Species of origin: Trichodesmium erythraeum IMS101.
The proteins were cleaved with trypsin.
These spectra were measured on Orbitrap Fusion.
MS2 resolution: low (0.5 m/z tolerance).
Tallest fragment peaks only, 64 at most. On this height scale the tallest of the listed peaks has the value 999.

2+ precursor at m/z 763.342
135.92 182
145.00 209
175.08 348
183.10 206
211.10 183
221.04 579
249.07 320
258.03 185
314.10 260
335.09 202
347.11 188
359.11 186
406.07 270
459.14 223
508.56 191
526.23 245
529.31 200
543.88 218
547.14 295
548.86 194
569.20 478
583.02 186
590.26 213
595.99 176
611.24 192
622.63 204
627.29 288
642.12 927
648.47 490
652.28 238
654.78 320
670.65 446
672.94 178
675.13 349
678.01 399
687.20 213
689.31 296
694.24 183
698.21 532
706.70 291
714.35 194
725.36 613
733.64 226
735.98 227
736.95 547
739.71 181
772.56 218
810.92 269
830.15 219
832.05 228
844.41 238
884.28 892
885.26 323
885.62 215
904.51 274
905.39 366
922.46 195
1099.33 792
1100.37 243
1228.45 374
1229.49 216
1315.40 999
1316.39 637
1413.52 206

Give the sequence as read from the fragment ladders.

A precursor at m/z 763.342 with charge 2+ means a neutral mass of 1524.669 Da.

y ions, from the C-terminus, starting at water plus a proton (19.018):
y1 175.08: +156.06 = R
y2 335.09: +160.01 = C(+57.02)
y3 406.07: +70.98 = A
y4 569.20: +163.13 = Y
y5 698.21: +129.01 = E
y6 884.28: +186.07 = W
y8 1099.33: +215.05 = a gap (could be K/Q + S, or N + T, in either order)
y9 1228.45: +129.12 = E
y10 1315.40: +86.95 = S
From the last y ion to the whole peptide (MH+): 210.28 = a gap (could be L/I + P, in either order)

Series: b; read from: N-terminus; start: a proton (1.007):
b2 211.10: +210.09 = a gap (could be L/I + P, in either order)
b(n) 642.12: +431.02 = a gap of unknown composition

The steps fix {210.09}SE{215.05}WEYAC[+57.0215]R, where a mass stands for residues that they leave open.

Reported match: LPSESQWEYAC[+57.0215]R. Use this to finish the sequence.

210.09: LP, 210.137 by calculation
215.05: SQ, 215.091 by calculation
Total: 1524.667 Da calculated, 1524.669 Da from the precursor.

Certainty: 0.99
Explained peaks:
Imm-Y	135.92
y1	175.08
a2	183.10
b2	211.10
y2	335.09
y3	406.07
y4	569.20
b6	642.12
y5	698.21
y11^2	706.70
y6	884.28
y6 13C	885.26
y8	1099.33
y8 13C	1100.37
y9	1228.45
y9 13C	1229.49
y10	1315.40
y10 13C	1316.39